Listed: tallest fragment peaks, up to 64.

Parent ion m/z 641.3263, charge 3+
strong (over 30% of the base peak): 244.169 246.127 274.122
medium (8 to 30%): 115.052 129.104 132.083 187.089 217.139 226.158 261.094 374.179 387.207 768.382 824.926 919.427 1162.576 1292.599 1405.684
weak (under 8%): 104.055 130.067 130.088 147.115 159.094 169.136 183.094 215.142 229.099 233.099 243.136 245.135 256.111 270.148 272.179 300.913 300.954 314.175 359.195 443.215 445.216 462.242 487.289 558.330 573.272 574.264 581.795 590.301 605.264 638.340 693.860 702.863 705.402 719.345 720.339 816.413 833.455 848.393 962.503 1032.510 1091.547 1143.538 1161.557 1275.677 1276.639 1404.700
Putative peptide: SWLMELAEEQFAKDPK - high
Precursor mass error: +14.5 ppm; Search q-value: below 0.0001; Protein's organism: Leuconostoc gelidum; Measured neutral mass: 1920.957 Da
Labelled peaks: y2 (244.169); b2 (274.122); a2 (246.127); y14(2+) (824.926); y13(2+) (768.382); y10 (1162.576); y2-H2O (226.158); internal LME (374.179); b3 (387.207); internal LM-CO (217.139); y1-H2O (129.104); internal ME (261.094); y1 (147.115); y12(2+) (702.863); internal LM (245.135); y11(2+) (638.340); y9 (1091.547); W immonium (159.094); y3 (359.195); y8 (962.503); y5 (558.330); y6 (705.402); y4 (487.289); internal ME-CO (233.099); internal MELA (445.216); y11 (1275.677); y7 (833.455); M immonium (104.055); y10(2+) (581.795); internal EL-CO (215.142); internal ELA (314.175); internal FAKD (462.242); y14-NH3(2+) (816.413); y1-NH3 (130.088); b2-H2O (256.111); internal EL (243.136); internal ELAE (443.215); y12-H2O(2+) (693.860)

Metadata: The sample: material: bacterial cells; medium: meat simulation medium; time: exponential growth phase. Digestion: trypsin. Mass spectrometer Q Exactive HF-X, fragmentation HCD.